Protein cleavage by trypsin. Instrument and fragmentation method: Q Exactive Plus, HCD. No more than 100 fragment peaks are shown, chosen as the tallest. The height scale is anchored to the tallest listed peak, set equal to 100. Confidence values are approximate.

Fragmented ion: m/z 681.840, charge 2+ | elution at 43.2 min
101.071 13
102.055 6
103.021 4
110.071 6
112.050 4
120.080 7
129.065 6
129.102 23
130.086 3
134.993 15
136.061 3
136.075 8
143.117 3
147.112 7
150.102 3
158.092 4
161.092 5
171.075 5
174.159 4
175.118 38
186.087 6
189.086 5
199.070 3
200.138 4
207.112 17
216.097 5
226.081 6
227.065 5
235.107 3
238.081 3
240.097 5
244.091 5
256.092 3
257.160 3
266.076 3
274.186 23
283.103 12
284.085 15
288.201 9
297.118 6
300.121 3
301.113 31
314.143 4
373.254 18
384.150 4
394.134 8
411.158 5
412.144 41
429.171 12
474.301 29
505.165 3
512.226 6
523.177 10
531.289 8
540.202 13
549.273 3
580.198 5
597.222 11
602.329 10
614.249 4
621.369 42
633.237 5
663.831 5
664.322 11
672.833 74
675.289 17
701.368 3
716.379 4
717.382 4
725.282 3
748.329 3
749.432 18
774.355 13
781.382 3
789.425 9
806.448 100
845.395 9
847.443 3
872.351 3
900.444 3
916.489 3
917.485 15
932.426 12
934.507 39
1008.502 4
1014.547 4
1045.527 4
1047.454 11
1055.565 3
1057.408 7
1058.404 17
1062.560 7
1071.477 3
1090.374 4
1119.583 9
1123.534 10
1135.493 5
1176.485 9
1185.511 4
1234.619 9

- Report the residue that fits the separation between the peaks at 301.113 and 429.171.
  Between the peaks lies a gap of 128.058, matching glutamine (Q), for which the residue mass is 128.059.

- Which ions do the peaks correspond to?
  175.118	y1 +R
274.186	y2 +V
373.254	y3 +V
474.301	y4 +T
621.369	y5 +F
749.432	y6 +Q
806.448	y7 +G
934.507	y8 +Q
1062.560	y9 +Q
1119.583	y10 +G
1234.619	y11 +N(deam)
244.091	b2 +QN(deam)
301.113	b3 +G
429.171	b4 +Q
614.249	b6 +QG
158.092	y1-NH3
257.160	y2-NH3
789.425	y7-NH3
916.489	y8-H2O
917.485	y8-NH3
226.081	b2-H2O
227.065	b2-NH3
283.103	b3-H2O
284.085	b3-NH3
411.158	b4-H2O
412.144	b4-NH3
540.202	b5-NH3
597.222	b6-NH3
725.282	b7-NH3
872.351	b8-NH3
1071.477	b10-H2O
101.071	a1
216.097	a2
672.833	parent-H2O^2+
186.087	int(GQ)
314.143	int(GQQ)
120.080	imm F

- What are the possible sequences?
  QN(deam)GQQGQFTVVR (firm, 99%)